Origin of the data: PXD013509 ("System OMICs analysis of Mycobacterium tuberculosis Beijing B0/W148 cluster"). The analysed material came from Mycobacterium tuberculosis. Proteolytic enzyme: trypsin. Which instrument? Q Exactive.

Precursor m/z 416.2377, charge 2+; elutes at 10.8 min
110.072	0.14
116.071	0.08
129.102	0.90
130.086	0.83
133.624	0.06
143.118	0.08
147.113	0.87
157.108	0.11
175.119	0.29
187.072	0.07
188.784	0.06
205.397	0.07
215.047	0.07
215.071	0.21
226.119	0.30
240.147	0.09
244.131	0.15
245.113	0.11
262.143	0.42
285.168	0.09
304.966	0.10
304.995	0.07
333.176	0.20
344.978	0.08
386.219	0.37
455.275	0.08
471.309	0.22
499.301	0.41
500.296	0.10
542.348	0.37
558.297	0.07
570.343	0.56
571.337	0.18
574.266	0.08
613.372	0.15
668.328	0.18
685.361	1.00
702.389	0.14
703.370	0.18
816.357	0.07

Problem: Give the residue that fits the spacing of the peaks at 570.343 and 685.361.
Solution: Here the gap is 115.018, a match for aspartate (D) with its residue mass of 115.027.

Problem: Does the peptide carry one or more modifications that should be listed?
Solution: No modifications to list.

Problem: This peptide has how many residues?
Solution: 7 residues long.

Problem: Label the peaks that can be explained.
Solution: 129.10 y1-H2O, 130.09 y1-NH3, 147.11 y1, 187.07 internal-AD, 244.13 y2-H2O, 245.11 y2-NH3, 262.14 y2, 285.17 b2, 333.18 y3, 386.22 b3, 471.31 a4, 499.30 b4, 570.34 b5, 668.33 b6-NH3, 685.36 b6

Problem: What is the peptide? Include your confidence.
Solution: RQTLADK, 99%